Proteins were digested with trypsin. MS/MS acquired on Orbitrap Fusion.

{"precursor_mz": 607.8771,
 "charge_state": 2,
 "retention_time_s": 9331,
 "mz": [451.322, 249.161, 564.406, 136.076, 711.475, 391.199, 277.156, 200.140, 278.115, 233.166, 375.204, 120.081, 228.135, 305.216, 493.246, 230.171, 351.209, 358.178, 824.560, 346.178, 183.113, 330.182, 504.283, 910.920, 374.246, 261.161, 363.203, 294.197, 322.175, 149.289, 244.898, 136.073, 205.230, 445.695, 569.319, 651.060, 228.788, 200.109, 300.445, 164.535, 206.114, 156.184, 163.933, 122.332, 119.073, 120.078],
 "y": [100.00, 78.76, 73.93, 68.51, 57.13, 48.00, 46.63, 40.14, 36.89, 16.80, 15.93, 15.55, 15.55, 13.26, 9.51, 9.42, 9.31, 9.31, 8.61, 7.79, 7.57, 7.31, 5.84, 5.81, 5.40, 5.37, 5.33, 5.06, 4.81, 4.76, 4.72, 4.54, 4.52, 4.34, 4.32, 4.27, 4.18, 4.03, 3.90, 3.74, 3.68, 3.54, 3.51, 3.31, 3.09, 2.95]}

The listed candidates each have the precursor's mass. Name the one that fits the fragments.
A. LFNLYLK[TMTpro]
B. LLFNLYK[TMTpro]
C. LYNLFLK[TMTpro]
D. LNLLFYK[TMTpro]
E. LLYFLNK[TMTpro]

Candidate C.

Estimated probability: 95%
Annotation:
y(1) 451.322
y(2) 564.406
y(3) 711.475
y(4) 824.560
b(2) 277.156
b(3) 391.199
b(4) 504.283
a(2) 249.161
a(3) 363.203
int(NL-28) 200.140
int(NL) 228.135
int(LF-28) 233.166
int(LF) 261.161
int(YN) 278.115
int(LFL) 374.246
int(NLF) 375.204
imm(F) 120.081
imm(Y) 136.076
tag ion 305.216